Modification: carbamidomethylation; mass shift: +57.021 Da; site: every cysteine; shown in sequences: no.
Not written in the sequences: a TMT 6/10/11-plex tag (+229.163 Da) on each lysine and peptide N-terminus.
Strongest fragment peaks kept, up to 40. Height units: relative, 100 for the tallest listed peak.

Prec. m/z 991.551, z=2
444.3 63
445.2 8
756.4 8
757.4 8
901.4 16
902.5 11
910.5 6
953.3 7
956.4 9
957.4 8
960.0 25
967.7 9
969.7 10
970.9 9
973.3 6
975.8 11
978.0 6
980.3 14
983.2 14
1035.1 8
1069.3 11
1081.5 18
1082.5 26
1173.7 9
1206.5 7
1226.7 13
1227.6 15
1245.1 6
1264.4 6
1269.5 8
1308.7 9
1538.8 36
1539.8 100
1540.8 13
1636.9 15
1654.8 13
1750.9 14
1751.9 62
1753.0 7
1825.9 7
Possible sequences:
1) VDPSQPIDLTQ[Deamidated]LVNGR: 0.50
2) VDPSQPIDLTQLVN[Deamidated]GR: 0.30
The site of the modification is ambiguous.
Peak annotations for the first candidate: 444.3 -> b2; 756.4 -> b5; 901.4 -> y8; 902.5 -> y8 13C; 1081.5 -> b8; 1226.7 -> y11; 1538.8 -> y14; 1636.9 -> b13; 1750.9 -> b14

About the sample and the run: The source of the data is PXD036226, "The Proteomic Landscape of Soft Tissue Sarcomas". Source organism: Homo sapiens. Proteomic profiling of formalin-fixed paraffin-embedded tumour specimens from 321 soft tissue sarcoma patients across 11 histological subtypes, to find molecular subgroups and prognostic signatures. Samples were multiplexed with TMT 11-plex alongside a pooled reference channel and fractionated, so each run holds a mix of patients. Sample details: material: formalin-fixed paraffin-embedded tumour tissue; clinical group: soft tissue sarcoma; mixed: 10 sarcoma patient samples plus pooled reference; fraction: high-pH fraction 04. Digestion enzyme: trypsin. Acquired on Orbitrap Fusion Lumos with CID. Expect fragment mass errors of up to 0.5 m/z.